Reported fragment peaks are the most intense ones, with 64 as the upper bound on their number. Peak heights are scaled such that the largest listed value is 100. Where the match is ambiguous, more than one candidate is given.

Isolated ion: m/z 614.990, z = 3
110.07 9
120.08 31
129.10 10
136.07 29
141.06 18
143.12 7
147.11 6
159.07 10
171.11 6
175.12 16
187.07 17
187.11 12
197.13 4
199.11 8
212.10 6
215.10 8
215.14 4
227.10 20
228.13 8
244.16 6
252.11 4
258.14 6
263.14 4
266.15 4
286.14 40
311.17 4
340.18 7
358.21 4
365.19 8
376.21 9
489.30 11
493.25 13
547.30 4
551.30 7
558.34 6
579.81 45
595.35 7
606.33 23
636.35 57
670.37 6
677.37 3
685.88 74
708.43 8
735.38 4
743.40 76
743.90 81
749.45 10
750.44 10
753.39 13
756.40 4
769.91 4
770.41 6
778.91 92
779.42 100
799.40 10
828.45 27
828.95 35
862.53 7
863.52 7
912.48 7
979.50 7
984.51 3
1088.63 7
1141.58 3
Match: ADVADVLGTALEELNRR at M+1
Reliability: very likely
Close rivals: -
Modifications: none; Molecular formula: C77H132N24O28; Monoisotopic mass: 1840.9643 Da; Matched intensity: 69%; Bonds covered: 9 of 16; Protein: Chondroitin sulfate synthase 2 (CHPF, Q8IZ52); Precursor neutral mass: 1841.948 Da (M+1 peak); Residues whose order the peaks leave open: A1-D2, T9-E13, L14-R16
Fragment matches:
110.07 9 n/a
120.08 31 n/a
129.10 10 n/a
136.07 29 n/a
141.06 18 n/a
143.12 7 internal-VA-CO
147.11 6 n/a
159.07 10 a2
171.11 6 internal-VA
175.12 16 y1
187.07 17 b2
187.11 12 internal-DV-CO
197.13 4 n/a
199.11 8 n/a
212.10 6 n/a
215.10 8 internal-DV
215.14 4 n/a
227.10 20 n/a
228.13 8 internal-LN
244.16 6 n/a
252.11 4 n/a
258.14 6 a3
263.14 4 n/a
266.15 4 n/a
286.14 40 b3
311.17 4 n/a
340.18 7 n/a
358.21 4 n/a
365.19 8 n/a
376.21 9 n/a
489.30 11 n/a
493.25 13 n/a
547.30 4 n/a
551.30 7 y9 2+
558.34 6 y4
579.81 45 y10 2+
595.35 7 n/a
606.33 23 n/a
636.35 57 y11 2+
670.37 6 n/a
677.37 3 y12-NH3 2+
685.88 74 y12 2+
708.43 8 n/a
735.38 4 n/a
743.40 76 y13 2+
743.90 81 y13 2+ 13C
749.45 10 n/a
750.44 10 n/a
753.39 13 n/a
756.40 4 n/a
769.91 4 y14-H2O 2+
770.41 6 y14-NH3 2+
778.91 92 y14 2+
779.42 100 y14 2+ 13C
799.40 10 y6-NH3
828.45 27 y15 2+
828.95 35 y15 2+ 13C
862.53 7 n/a
863.52 7 n/a
912.48 7 y7-NH3
979.50 7 n/a
984.51 3 n/a
1088.63 7 n/a
1141.58 3 y10-NH3

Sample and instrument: Species: Homo sapiens. For digestion, trypsin was used. These are HCD spectra.